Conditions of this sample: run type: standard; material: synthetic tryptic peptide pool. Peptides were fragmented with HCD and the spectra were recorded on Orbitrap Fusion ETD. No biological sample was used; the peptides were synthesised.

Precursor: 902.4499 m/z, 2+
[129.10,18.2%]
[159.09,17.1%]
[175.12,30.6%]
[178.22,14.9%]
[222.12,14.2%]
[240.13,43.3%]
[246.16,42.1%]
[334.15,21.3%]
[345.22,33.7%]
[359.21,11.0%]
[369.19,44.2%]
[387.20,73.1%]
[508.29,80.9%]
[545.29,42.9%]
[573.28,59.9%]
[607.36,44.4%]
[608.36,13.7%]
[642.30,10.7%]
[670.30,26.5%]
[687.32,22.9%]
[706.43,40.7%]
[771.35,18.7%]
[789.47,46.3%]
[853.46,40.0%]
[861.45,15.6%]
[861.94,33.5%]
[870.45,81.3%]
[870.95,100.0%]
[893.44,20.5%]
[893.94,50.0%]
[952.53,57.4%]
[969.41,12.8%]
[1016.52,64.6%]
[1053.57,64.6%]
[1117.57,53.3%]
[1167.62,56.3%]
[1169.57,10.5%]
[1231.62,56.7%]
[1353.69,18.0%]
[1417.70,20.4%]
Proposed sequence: [Gln->pyro-Glu]-QKFWNTYM[Oxidation]VVYVAR (confidence 0.99)
Molecular formula: C86H122N20O21S; Bond coverage: 12 of 13; Precursor neutral mass: 1802.885 Da
Labelled peaks: 159.09 -> immonium W; 175.12 -> y1; 222.12 -> b2-H2O; 240.13 -> b2; 246.16 -> y2; 334.15 -> internal FW; 345.22 -> y3; 359.21 -> a3; 369.19 -> b3-H2O; 387.20 -> b3; 508.29 -> y4; 545.29 -> a4; 573.28 -> b4; 607.36 -> y5; 608.36 -> y5 iso1; 670.30 -> b5-NH3; 687.32 -> b5; 706.43 -> y6; 771.35 -> b6-NH3; 789.47 -> y7-CH4SO; 853.46 -> y7; 870.45 -> p-CH4SO++; 870.95 -> p-CH4SO++ iso1; 893.44 -> p-H2O++; 893.94 -> p-NH3++; 952.53 -> y8-CH4SO; 1016.52 -> y8; 1053.57 -> y9-CH4SO; 1117.57 -> y9; 1167.62 -> y10-CH4SO; 1231.62 -> y10; 1353.69 -> y11-CH4SO; 1417.70 -> y11